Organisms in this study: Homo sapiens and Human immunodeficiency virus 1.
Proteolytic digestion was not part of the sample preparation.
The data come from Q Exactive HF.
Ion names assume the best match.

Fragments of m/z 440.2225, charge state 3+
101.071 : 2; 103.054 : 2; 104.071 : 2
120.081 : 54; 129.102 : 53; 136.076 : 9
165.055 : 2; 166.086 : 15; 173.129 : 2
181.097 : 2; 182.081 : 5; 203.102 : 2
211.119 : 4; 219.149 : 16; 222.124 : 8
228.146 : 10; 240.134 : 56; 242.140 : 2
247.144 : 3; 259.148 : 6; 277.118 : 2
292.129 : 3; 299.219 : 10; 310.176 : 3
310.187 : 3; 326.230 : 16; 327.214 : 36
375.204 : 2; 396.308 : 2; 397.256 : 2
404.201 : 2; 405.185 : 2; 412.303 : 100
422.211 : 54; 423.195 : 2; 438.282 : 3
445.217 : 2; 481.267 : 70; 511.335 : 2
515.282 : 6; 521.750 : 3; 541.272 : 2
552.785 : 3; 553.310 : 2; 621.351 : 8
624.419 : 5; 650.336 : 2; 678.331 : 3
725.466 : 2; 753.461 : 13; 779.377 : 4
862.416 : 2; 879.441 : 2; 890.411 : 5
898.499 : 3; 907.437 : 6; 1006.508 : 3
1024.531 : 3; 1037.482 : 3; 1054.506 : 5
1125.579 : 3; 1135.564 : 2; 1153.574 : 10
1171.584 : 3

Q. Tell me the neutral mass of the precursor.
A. Multiplying (m/z − 1.00728) by 3 gives a neutral mass of 1317.646 Da.

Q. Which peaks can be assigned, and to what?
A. y1 (166.086); y7²⁺ (422.211); y10 (1171.584); b2 (247.144); b3 (375.204); b9 (1024.531); b10 (1153.574); y2-H2O (277.118); y9-H2O (1054.506); b10-H2O (1135.564); a2 (219.149); a10 (1125.579); Imm-Q (101.071); Imm-F (120.081)

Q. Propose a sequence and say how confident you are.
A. FVQTHRPTGEF
Confidence: 99%

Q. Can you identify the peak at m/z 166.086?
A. m/z 166.086 is labelled y1, which refers to the last residue (F), charge 1+.

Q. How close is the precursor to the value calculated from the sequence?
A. We calculate m/z 440.2228, so the error is -0.7 ppm.

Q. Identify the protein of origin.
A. HLA class II histocompatibility antigen, DP alpha 1 chain (HLA-DPA1, P20036, Homo sapiens), residues 43 to 53.